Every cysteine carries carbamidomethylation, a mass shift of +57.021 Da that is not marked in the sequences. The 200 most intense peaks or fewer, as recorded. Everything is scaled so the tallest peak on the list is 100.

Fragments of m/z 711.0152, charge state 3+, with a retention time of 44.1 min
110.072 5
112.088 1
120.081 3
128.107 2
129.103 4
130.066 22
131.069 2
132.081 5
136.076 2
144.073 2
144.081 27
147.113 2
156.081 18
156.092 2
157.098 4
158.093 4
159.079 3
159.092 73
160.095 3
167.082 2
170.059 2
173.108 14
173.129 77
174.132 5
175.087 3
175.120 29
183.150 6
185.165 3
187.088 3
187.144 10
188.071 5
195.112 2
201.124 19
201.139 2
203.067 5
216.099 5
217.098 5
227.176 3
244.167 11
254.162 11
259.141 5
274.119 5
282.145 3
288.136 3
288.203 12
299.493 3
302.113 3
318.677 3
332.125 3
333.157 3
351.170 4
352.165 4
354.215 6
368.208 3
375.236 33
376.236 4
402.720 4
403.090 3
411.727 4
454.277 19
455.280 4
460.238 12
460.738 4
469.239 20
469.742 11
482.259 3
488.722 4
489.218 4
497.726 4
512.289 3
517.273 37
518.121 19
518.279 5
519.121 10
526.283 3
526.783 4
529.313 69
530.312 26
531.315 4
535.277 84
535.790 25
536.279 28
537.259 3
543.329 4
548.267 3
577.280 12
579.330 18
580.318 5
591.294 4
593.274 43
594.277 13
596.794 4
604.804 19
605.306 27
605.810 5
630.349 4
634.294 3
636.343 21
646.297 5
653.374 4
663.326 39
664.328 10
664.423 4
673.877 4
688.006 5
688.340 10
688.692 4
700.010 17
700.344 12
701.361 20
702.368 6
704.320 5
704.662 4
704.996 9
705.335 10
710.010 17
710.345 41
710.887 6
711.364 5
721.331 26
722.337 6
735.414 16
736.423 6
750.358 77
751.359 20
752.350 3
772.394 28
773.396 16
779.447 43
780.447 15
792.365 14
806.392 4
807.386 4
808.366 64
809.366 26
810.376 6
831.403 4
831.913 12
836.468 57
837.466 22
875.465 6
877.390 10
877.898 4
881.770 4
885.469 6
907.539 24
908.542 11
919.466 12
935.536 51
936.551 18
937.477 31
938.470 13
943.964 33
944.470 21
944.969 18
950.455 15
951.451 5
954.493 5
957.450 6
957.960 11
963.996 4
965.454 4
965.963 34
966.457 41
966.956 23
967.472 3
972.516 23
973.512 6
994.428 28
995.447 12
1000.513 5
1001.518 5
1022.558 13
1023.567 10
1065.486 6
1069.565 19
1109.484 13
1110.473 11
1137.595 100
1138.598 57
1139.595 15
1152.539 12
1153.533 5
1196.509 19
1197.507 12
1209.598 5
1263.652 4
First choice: SLPRPIDGVSDWSQ[Deamidated]GCSLR (0.98)
PTMs: deamidation on Q14 | Precursor error: +3.5 ppm | Bonds covered: 14 of 18 | Protein match: TIR domain-containing adapter molecule 1 (TICAM1, Q8IUC6) | Residues: 177-195 | Observed mass: 2130.024 Da | Residues whose order the peaks leave open: S1-L2, P3-R4, P5-I6, Q14-G15
What each peak is:
112.09	imm(R-NH3)
158.09	y_1-NH3
159.09	imm(W)
160.10	imm(W) M+1
173.13	a_2
174.13	a_2 M+1
175.12	y_1
201.12	b_2
288.14	y_5-NH3++
288.20	y_2
352.17	y_6-H2O++
375.24	y_3
376.24	y_3 M+1
454.28	b_4
455.28	b_4 M+1
488.72	y_8-H2O++
489.22	y_8-NH3++
497.73	y_8++
535.28	y_4
536.28	y_4 M+1
579.33	PRPID internal
664.42	b_6
721.33	y_6
722.34	y_6 M+1
779.45	b_7
780.45	b_7 M+1
808.37	y_7
809.37	y_7 M+1
810.38	y_7 M+2
836.47	b_8
837.47	b_8 M+1
907.54	a_9
908.54	a_9 M+1
935.54	b_9
957.45	y_17-NH3++
957.96	y_17-NH3++ M+1
965.96	y_17++
966.46	y_17++ M+1
966.96	y_17++ M+2
994.43	y_8
1022.56	b_10
1023.57	b_10 M+1
1109.48	y_9
1137.60	b_11
1138.60	b_11 M+1
1139.60	b_11 M+2
1196.51	y_10
1197.51	y_10 M+1

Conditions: Taxon: Homo sapiens. The peptides come from proteins digested with trypsin. Fragmentation type: HCD.